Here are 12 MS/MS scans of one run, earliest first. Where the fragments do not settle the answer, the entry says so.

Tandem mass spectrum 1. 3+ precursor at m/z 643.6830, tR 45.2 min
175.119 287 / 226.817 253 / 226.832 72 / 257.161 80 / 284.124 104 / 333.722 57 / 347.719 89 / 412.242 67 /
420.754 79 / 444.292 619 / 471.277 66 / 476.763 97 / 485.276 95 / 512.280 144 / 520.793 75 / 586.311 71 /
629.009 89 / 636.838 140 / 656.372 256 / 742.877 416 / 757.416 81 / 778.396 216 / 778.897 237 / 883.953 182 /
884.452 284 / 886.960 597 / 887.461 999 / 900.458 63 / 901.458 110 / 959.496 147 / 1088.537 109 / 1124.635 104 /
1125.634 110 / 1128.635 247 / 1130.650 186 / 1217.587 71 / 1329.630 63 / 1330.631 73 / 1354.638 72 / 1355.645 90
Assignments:
- y1 +R, 175.119
- y4 +AVV, 444.292
- y6 +PD, 656.372
- y7 +T, 757.416
- y9 +AM, 959.496
- y10 +E, 1088.537
- y11 +E, 1217.587
- y12 +H, 1354.638
- b4^2, 420.754
- b5^2 +E, 485.276
- b6^2 +A, 520.793
- b7^2 +M, 586.311
- b8^2 +T, 636.838
- b10^2 +PD, 742.877
- b11^2 +A, 778.396
- y2-NH3, 257.161
- b3-NH3^2, 347.719
- b4-NH3^2, 412.242
- b5-NH3^2, 476.763
- b6-NH3^2, 512.280
- int(PDA), 284.124
- b11^2 M+1, 778.897
- y12 M+1, 1355.645
Peptide: (tmtpro)-LRHEEAMTPDAVVR isolated at M+1
Assignment confidence: confident
Modifications: a TMTpro tag on the N-terminus
Explained intensity: 51%

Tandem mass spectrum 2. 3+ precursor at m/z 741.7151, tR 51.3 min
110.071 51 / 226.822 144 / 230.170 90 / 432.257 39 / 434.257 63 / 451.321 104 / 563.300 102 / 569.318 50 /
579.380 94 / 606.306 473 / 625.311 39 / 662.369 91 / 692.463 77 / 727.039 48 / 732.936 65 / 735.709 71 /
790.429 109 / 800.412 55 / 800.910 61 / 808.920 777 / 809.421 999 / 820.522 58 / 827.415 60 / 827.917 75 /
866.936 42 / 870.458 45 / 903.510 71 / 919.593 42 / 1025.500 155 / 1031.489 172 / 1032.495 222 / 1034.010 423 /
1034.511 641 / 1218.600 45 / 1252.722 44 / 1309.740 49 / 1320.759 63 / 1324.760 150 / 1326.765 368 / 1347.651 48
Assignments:
- y4, 432.257
- y5 +H, 569.318
- y8 +MGL, 870.458
- y11 +QGY, 1218.600
- y12 +E, 1347.651
- y14^2 +LR, 808.920
- b3 +(tmtpro)-GED, 606.306
- b12^2, 827.415
- y14-NH3^2, 800.412
- prec-NH3^3, 735.709
- imm H, 110.071
- y14-NH3^2 M+1, 800.910
- y14^2 M+1, 809.421
- b12^2 M+1, 827.917
Peptide: (tmtpro)-GEDLREQGYMGLHTVGR isolated at M+1
Assignment confidence: leaning

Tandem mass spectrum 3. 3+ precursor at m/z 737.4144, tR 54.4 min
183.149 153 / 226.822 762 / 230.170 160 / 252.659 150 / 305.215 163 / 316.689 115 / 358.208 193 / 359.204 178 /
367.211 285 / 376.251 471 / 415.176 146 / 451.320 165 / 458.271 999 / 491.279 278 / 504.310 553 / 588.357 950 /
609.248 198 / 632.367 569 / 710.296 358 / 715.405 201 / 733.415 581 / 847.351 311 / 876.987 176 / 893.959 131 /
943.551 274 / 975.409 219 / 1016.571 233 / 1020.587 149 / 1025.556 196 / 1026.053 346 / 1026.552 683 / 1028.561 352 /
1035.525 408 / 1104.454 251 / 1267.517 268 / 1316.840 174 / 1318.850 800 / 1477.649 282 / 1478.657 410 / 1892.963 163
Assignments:
- y3 +PSR, 359.204
- y4 +V, 458.271
- y8^2, 588.357
- b1 +(tmtpro)-A, 376.251
- b2 +D, 491.279
- b7, 1035.525
- b11^2, 876.987
- intact tag, 305.215
Peptide: (tmtpro)-ADTTLNN(deam)GLK(tmtpro)DVPSR
Assignment confidence: tentative

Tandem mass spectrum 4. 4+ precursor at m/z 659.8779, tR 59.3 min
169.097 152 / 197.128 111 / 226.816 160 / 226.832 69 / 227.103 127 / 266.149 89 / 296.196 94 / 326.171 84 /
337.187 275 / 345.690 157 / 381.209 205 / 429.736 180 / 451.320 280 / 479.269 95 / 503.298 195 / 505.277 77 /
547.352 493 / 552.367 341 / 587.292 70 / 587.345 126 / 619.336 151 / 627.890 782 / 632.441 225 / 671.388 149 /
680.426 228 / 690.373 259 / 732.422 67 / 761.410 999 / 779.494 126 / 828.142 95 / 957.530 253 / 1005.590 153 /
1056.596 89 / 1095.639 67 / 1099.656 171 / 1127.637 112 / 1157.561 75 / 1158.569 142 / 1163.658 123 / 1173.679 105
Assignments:
- y1 +K(tmtpro), 451.320
- y2 +T, 552.367
- y3 +Q, 680.426
- y4 +V, 779.494
- y6 +PE, 1005.590
- y6^2, 503.298
- y8 +PA, 1173.679
- y8^2, 587.345
- y10^2 +PA, 671.388
- b3 +(tmtpro)-QGE, 619.336
- b4 +A, 690.373
- b5 +A, 761.410
- b7 +PV, 957.530
- b8 +V, 1056.596
- b9 +A, 1127.637
- int(AP), 169.097
- int(PV), 197.128
- int(PE), 227.103
- int(PAP), 266.149
- int(PVV), 296.196
- int(PEV), 326.171
- int(APAP), 337.187
- int(PAPAPA), 505.277
Peptide: (tmtpro)-QGEAAPVVAPAPAPAPEVQTK(tmtpro)
Assignment confidence: confident
Modifications: a TMTpro tag on the N-terminus and a TMTpro tag on K21
Explained intensity: 59%

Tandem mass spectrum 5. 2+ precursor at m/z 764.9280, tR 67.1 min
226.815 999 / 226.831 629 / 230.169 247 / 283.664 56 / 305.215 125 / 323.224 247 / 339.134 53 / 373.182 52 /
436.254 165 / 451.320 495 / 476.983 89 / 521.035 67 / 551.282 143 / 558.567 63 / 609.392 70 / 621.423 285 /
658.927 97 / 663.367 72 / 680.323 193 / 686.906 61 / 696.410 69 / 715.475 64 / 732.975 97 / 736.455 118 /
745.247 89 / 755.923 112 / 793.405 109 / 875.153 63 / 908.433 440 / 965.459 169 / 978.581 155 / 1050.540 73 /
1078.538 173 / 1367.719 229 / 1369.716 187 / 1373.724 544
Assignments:
- y1 +K(tmtpro), 451.320
- y3 +GI, 621.423
- y4 +D, 736.455
- y6 +EL, 978.581
- b1 +(tmtpro)-M, 436.254
- b2 +N(deam), 551.282
- b3 +E, 680.323
- b4 +L, 793.405
- b5 +D, 908.433
- b6 +G, 965.459
- b7 +I, 1078.538
- a7, 1050.540
- prec-H2O^2, 755.923
- intact tag, 305.215
Peptide: (tmtpro)-MN(deam)ELDGIK(tmtpro)
Assignment confidence: confident
Modifications: a TMTpro tag on the N-terminus, deamidation on N2 and a TMTpro tag on K8
Explained intensity: 40%

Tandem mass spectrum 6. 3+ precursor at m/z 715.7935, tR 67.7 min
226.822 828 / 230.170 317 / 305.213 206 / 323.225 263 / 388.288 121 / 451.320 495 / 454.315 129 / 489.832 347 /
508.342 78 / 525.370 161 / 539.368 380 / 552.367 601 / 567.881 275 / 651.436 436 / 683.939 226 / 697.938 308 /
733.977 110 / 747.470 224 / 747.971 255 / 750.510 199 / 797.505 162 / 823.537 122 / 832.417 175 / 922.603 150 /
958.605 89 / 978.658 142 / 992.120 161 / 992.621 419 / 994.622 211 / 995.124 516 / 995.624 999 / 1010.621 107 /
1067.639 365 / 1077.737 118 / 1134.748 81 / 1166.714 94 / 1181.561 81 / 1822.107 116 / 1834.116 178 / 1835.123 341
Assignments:
- y1 +K(tmtpro), 451.320
- y2 +T, 552.367
- y3 +V, 651.436
- y4 +V, 750.510
- y6 +PY, 1010.621
- y7 +G, 1067.639
- y8 +V, 1166.714
- b3^2 +(tmtpro)-GLK(tmtpro), 454.315
- b4 +A, 978.658
- b4^2, 489.832
- b5 +V, 1077.737
- b5^2, 539.368
- b6 +G, 1134.748
- b6^2, 567.881
- b8^2 +PY, 697.938
- b9^2 +V, 747.470
- y6-H2O, 992.621
- intact tag, 305.213
- b9^2 M+1, 747.971
Peptide: (tmtpro)-GLK(tmtpro)AVGPYVVTK(tmtpro) isolated at M+1
Assignment confidence: confident
Modifications: a TMTpro tag on the N-terminus, a TMTpro tag on K3 and a TMTpro tag on K12
Explained intensity: 49%

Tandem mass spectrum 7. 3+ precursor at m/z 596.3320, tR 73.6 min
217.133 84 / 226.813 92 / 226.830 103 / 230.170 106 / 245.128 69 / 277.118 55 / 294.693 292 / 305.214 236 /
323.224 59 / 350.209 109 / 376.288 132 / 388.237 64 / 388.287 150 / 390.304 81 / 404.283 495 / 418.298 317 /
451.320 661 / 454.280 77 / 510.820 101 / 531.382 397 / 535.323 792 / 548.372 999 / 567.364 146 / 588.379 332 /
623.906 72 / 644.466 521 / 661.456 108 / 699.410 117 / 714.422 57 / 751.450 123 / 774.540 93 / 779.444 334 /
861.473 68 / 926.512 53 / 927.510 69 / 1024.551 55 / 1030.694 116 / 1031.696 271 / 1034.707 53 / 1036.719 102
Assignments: none made
Peptide: none found

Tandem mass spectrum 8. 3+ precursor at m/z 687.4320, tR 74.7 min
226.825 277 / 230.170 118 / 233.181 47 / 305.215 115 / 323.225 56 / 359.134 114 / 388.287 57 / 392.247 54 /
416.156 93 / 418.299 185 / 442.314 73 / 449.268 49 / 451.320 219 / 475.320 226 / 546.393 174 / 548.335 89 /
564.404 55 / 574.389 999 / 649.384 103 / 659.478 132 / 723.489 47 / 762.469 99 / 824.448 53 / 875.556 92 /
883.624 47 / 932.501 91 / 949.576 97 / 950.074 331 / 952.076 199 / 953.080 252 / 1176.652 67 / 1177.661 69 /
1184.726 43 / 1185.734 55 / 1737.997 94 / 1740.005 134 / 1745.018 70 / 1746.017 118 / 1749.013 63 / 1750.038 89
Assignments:
- y1 +K(tmtpro), 451.320
- y2 +K(tmtpro), 883.624
- y2^2, 442.314
- y4 +WD, 1184.726
- b1 +(tmtpro)-S, 392.247
- b2 +G, 449.268
- b3 +V, 548.335
- b4 +T, 649.384
- b5 +L, 762.469
- b6 +L, 875.556
- b8 +WD, 1176.652
- intact tag, 305.215
- b8 M+1, 1177.661
- y4 M+1, 1185.734
Peptide: (tmtpro)-SGVTLLWDK(tmtpro)K(tmtpro) isolated at M+1
Assignment confidence: confident
Modifications: a TMTpro tag on the N-terminus, a TMTpro tag on K9 and a TMTpro tag on K10
Explained intensity: 22%
Protein: DNA 3'-5' helicase (Bd3139, Q6MIL6)

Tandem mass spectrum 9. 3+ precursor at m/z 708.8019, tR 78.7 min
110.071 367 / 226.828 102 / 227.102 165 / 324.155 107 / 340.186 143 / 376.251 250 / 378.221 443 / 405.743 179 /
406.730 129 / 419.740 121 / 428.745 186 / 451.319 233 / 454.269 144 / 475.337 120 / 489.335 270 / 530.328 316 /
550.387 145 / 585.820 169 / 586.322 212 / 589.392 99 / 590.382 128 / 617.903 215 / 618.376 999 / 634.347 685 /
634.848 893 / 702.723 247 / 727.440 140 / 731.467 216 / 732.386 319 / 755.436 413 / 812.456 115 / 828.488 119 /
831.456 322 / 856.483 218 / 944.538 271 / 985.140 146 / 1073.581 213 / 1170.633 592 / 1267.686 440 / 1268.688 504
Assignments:
- y1 +K(tmtpro), 451.319
- y2 +V, 550.387
- b3^2 +(tmtpro)-K(tmtpro)VI, 475.337
- b5^2 +VE, 589.392
- b6^2 +G, 617.903
- b8^2 +IN, 731.467
Peptide: (tmtpro)-K(tmtpro)VIVEGINLVK(tmtpro)
Assignment confidence: fairly confident
Modifications: a TMTpro tag on the N-terminus, a TMTpro tag on K1 and a TMTpro tag on K11
Explained intensity: 9%

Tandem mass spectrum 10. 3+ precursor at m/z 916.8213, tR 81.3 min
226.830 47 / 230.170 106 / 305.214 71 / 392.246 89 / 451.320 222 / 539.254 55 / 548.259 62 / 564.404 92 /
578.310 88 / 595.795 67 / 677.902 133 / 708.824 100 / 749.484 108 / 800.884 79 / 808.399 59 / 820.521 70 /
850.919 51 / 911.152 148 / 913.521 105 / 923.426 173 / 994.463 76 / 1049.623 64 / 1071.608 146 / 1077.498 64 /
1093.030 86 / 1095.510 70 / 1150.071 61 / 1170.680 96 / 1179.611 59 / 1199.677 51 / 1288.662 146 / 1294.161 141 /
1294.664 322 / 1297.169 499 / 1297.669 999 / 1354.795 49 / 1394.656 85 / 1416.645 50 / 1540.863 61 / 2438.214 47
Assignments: none made
Peptide: not identified

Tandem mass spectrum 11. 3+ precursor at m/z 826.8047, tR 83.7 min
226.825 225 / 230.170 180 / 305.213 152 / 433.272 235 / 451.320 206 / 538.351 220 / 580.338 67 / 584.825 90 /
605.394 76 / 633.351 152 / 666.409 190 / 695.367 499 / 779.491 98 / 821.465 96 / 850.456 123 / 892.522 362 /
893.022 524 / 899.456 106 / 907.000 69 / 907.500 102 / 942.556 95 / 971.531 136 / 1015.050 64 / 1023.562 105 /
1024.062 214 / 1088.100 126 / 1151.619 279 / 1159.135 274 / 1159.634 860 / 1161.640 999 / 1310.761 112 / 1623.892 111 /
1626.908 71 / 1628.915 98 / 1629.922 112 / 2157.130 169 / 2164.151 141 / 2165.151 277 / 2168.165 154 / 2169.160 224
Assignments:
- y1 +K(tmtpro), 451.320
- y2 +S, 538.351
- y3 +Q, 666.409
- y4 +L, 779.491
- y5 +Y, 942.556
- y9, 1310.761
- y13^2, 892.522
- y15^2 +FD, 1023.562
- b1 +(tmtpro)-Q, 433.272
- b2 +F, 580.338
- b3 +D, 695.367
- b5 +FG, 899.456
- b7^2 +LR, 584.825
- b8^2 +P, 633.351
- b12^2, 850.456
- b13^2 +L, 907.000
- y15-NH3^2, 1015.050
- b7-NH3, 1151.619
- intact tag, 305.213
- y13^2 M+1, 893.022
- b13^2 M+1, 907.500
- y15^2 M+1, 1024.062
Peptide: (tmtpro)-QFDFGLRPSLAYLQSK(tmtpro)
Assignment confidence: leaning
Other candidates: (tmtpro)-QFDFGLRPSIAYLQSK(tmtpro), doubtful

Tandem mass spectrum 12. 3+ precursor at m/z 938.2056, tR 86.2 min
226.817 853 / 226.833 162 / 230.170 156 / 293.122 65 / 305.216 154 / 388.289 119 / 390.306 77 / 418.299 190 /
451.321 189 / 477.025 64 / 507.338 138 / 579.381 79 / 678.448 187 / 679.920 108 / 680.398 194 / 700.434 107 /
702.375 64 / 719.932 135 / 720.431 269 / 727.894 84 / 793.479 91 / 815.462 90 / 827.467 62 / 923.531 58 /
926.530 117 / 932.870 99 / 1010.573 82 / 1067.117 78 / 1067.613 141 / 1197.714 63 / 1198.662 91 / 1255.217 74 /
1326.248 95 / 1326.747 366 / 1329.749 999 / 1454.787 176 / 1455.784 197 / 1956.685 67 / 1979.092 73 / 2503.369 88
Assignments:
- y1 +K(tmtpro), 451.321
- y2 +Q, 579.381
- y3 +V, 678.448
- y4 +D, 793.479
- y11, 1454.787
- y11^2, 727.894
- y14^2 +FVK(tmtpro), 1067.117
- b1 +(tmtpro)-I, 418.299
- b3 +FD, 680.398
- b4 +F, 827.467
- b5 +V, 926.530
- b6^2 +K(tmtpro), 679.920
- b13^2, 1010.573
- b7-NH3^2, 719.932
- a1, 390.306
- intact tag, 305.216
- y14^2 M+1, 1067.613
- y11 M+1, 1455.784
Peptide: (tmtpro)-IFDFVK(tmtpro)PGVITGDDVQK(tmtpro) with a sodium ion in place of a proton (+21.982 Da); the site is not settled
Assignment confidence: fairly confident

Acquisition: Digestion of the proteins employed trypsin. Spectra were acquired on Orbitrap Fusion Lumos.